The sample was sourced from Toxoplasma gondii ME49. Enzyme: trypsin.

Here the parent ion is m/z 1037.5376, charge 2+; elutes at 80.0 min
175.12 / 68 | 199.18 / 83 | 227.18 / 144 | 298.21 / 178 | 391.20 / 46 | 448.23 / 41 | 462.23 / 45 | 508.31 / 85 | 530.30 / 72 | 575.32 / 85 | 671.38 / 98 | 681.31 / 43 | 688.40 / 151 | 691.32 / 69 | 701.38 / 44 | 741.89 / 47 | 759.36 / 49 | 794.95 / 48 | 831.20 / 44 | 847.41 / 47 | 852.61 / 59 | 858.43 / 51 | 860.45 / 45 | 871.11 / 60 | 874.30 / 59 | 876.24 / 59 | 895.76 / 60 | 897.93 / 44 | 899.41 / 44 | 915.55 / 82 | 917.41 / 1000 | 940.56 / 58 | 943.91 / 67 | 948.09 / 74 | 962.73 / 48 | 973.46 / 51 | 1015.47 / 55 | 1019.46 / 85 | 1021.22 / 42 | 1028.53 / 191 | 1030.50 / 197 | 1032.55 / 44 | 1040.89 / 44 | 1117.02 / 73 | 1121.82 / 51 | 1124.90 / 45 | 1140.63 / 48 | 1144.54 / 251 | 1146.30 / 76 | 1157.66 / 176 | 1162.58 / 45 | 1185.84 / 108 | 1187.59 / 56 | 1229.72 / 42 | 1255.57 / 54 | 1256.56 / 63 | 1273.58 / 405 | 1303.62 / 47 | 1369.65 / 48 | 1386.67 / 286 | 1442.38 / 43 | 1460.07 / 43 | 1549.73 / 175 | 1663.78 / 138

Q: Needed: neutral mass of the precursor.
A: The expression (m/z − 1.00728) × 2 evaluates to 2073.061 Da.

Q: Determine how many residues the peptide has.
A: The peptide has 17 residues.

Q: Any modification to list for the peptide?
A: Yes, it has carbamidomethylation on C16.

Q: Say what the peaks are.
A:
mz,ion
175.12,y1 +R
448.23,y3 +IC[+57.0215]
691.32,y5 +NE
917.41,y7 +PE
1030.50,y8 +L
1144.54,y9 +N
1273.58,y10 +E
1386.67,y11 +L
1549.73,y12 +Y
1663.78,y13 +N
227.18,b2 +LL
298.21,b3 +A
688.40,b6 +LNY
1157.66,b10
899.41,y7-H2O
1255.57,y10-H2O
1256.56,y10-NH3
1369.65,y11-NH3
508.31,b5-NH3
671.38,b6-NH3
1140.63,b10-NH3
199.18,a2
1028.53,prec-H2O++
391.20,int(LNY)
462.23,int(ALNY)

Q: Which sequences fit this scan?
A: LLALNYLENLPENEIC[+57.0215]R [confident]

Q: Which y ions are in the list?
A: y1, y3, y5, y7, y8, y9, y10, y11, y12 and y13.

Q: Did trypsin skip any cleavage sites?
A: Count: 0.

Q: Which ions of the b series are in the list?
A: b2, b3, b6 and b10.